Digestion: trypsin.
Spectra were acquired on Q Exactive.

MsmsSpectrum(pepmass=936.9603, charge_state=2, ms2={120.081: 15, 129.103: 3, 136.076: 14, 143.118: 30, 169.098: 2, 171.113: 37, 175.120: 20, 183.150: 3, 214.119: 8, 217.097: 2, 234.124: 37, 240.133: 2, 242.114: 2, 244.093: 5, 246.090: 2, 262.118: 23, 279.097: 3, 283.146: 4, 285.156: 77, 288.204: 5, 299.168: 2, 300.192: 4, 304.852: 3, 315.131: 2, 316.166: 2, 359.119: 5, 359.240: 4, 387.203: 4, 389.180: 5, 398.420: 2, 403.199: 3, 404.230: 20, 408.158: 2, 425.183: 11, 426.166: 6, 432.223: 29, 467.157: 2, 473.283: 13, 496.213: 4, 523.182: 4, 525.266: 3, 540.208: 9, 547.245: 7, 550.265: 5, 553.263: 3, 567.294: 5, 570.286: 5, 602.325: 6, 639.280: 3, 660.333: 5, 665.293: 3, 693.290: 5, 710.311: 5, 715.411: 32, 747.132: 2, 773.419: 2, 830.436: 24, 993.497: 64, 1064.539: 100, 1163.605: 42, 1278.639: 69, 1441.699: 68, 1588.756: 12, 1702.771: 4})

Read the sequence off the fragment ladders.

Charge 2+ and m/z 936.9603 put the neutral mass of the precursor at 1871.906 Da.

y ladder from the C-terminus, baseline water + proton = 19.018:
y1 175.120: +156.102 = R
y2 288.204: +113.084 = L/I
y3 359.240: +71.036 = A
y4 473.283: +114.043 = N
y5 602.325: +129.042 = E
y6 715.411: +113.086 = L/I
y7 830.436: +115.025 = D
y8 993.497: +163.061 = Y
y9 1064.539: +71.042 = A
y10 1163.605: +99.066 = V
y11 1278.639: +115.034 = D
y12 1441.699: +163.060 = Y
y13 1588.756: +147.057 = F
Difference between MH+ and the last y ion: 284.16 = a gap (could be Q + R, in either order)

Take a proton (1.007) as the start and read the b series from the N-terminus:
b2 171.113: +170.106 = a gap (could be A + V, or G + L/I, in either order)
b3 285.156: +114.043 = N
b4 432.223: +147.067 = F
b6 710.311: +278.088 = a gap (could be D + Y, or M + M(+15.99), in either order)

Putting the steps together: {170.106}NFYDVAYDLENALR. This is not a full sequence. Any L could be I.

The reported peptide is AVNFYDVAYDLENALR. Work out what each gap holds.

- AV: calculated 170.106, observed 170.106
Peptide mass: 1871.905 Da (calculated).

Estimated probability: 99%
Annotation: 120.08 -> imm. F; 136.08 -> imm. Y; 143.12 -> a2; 171.11 -> b2; 175.12 -> y1; 214.12 -> int VN; 234.12 -> int NF-CO; 244.09 -> int EN; 262.12 -> int NF; 279.10 -> int YD; 285.16 -> b3; 288.20 -> y2; 315.13 -> int ENA; 359.24 -> y3; 404.23 -> a4; 425.18 -> int NFY; 426.17 -> int FYD; 432.22 -> b4; 473.28 -> y4; 540.21 -> int NFYD; 602.33 -> y5; 693.29 -> b6-NH3; 710.31 -> b6; 715.41 -> y6; 830.44 -> y7; 993.50 -> y8; 1064.54 -> y9; 1163.61 -> y10; 1278.64 -> y11; 1441.70 -> y12; 1588.76 -> y13